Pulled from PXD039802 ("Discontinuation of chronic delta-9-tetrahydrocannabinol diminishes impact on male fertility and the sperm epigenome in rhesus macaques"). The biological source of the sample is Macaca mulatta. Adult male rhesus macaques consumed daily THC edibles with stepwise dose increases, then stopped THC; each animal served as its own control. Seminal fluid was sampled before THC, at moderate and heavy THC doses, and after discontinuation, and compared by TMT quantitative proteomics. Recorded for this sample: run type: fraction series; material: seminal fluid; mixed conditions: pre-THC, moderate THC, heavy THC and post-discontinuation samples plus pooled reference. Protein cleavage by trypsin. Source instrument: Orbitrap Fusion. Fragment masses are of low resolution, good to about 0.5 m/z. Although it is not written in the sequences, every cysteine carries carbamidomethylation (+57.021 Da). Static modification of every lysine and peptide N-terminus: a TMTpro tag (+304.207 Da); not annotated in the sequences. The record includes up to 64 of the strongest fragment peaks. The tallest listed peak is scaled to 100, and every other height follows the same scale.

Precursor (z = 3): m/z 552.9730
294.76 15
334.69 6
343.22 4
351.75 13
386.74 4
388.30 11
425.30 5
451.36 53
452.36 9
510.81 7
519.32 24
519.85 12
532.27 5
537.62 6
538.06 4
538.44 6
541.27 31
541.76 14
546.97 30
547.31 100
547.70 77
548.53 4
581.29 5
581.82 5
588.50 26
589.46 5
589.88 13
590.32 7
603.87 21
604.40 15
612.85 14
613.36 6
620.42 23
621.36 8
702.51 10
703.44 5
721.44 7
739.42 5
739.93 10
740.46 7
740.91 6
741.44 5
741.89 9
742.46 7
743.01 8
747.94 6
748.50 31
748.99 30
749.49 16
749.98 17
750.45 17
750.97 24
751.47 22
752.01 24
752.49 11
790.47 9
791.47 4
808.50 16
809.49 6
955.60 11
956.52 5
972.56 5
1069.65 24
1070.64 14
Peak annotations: 451.36 y1 | 588.50 y2 | 294.76 y2^2+ | 702.51 y3 | 351.75 y3^2+ | 425.30 y4^2+ | 519.32 y6^2+ | 620.42 b2 | 721.44 b3 | 808.50 b4 | 955.60 b5 | 1069.65 b6 | 603.87 b7^2+ | 790.47 b4-H2O | 547.31 precursor-H2O^3+ | 452.36 y1 iso1 | 589.46 y2 iso1 | 621.36 b2 iso1 | 791.47 b4-H2O iso1 | 809.49 b4 iso1 | 956.52 b5 iso1 | 1070.64 b6 iso1
What it could be: {"WETSFNHK": "high, 99%"}
Mods: only the fixed ones; Intensity explained: 42%; Bonds covered: 6 of 7; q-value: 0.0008; Stretches of unproven order: W1-E2